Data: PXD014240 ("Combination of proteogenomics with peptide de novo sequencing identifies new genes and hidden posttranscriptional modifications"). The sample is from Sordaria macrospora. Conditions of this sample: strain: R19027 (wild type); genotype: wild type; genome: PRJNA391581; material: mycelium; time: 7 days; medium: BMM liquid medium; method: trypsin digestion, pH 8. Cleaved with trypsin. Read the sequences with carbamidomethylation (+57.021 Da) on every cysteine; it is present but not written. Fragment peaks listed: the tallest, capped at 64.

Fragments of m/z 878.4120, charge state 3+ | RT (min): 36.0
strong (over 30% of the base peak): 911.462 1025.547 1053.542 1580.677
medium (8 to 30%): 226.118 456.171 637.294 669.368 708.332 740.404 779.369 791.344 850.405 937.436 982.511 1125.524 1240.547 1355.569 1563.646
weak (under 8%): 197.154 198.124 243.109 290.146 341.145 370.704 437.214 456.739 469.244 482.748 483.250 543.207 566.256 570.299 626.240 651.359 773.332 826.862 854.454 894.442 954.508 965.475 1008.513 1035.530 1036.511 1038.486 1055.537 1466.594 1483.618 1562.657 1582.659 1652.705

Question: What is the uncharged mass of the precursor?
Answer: 2632.214 Da, the result of (m/z minus 1.00728) times 3.

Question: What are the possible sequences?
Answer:
1) RPSAASVANGAAPQDDSTSAAAAEFDR | 99%

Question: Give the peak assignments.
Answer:
internal-PQ-CO 198.124
internal-PQ 226.118
internal-ANG 243.109
y2 290.146
internal-PQD 341.145
b8++ 370.704
y3 437.214
internal-PQDD 456.171
b11-H2O++ 482.748
b11-NH3++ 483.250
internal-PQDDS 543.207
y4 566.256
b6 570.299
y5 637.294
b7-H2O 651.359
b7 669.368
y6 708.332
b8 740.404
y7 779.369
y8 850.405
b9 854.454
b10-NH3 894.442
b10 911.462
y9 937.436
a11 954.508
b11-NH3 965.475
b11 982.511
a12 1025.547
b12-H2O 1035.530
b12-NH3 1036.511
y10 1038.486
b12 1053.542
y11 1125.524
y12 1240.547
y13 1355.569
y14-NH3 1466.594
y14 1483.618
y15-H2O 1562.657
y15-NH3 1563.646
y15 1580.677